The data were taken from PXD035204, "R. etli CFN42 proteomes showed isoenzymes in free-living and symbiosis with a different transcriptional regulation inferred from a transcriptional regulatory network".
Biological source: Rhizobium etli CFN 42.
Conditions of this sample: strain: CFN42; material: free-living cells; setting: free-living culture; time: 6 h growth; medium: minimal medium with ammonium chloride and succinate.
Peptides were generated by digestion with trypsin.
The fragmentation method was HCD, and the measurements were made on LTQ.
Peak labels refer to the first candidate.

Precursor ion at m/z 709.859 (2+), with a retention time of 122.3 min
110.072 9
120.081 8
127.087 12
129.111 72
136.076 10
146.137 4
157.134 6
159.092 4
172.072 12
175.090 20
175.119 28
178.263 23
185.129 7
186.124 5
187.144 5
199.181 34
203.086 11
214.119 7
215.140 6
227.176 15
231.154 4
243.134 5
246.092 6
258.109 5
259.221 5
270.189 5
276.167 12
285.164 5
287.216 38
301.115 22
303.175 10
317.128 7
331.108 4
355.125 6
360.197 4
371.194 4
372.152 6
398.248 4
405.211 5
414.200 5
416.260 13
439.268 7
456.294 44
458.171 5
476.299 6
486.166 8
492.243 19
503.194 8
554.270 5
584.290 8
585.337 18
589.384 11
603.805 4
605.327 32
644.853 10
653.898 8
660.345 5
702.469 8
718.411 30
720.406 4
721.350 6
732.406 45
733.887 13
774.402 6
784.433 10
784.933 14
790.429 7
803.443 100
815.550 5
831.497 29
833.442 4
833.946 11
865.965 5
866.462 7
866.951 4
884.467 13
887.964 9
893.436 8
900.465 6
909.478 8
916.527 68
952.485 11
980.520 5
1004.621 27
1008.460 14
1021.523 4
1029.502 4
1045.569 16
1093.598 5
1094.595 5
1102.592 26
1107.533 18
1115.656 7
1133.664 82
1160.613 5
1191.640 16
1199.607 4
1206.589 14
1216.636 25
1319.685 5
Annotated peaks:
  803.443 y7
  916.527 y8
  732.406 y6
  456.294 y4
  175.119 y1
  1102.592 y10
  1216.636 y11
  301.115 internal-NGE
  175.090 a2
  585.337 y5
  1045.569 y9
  203.086 b2
  486.166 b5-NH3
  503.194 b5
  120.081 imm. F
  317.128 b3
  439.268 y4-NH3
  414.200 internal-NGEI
  1199.607 y11-NH3
  371.194 internal-GEIA
Peptide: AMNGEIAFEPALR
Confidence: almost certain, 99%
PTMs: none | Calculated monoisotopic mass: 1417.7024 Da | Matched intensity: 34% | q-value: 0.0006 | Taxon: Rhizobium etli | Stretches of unproven order: A1-M2, P10-L12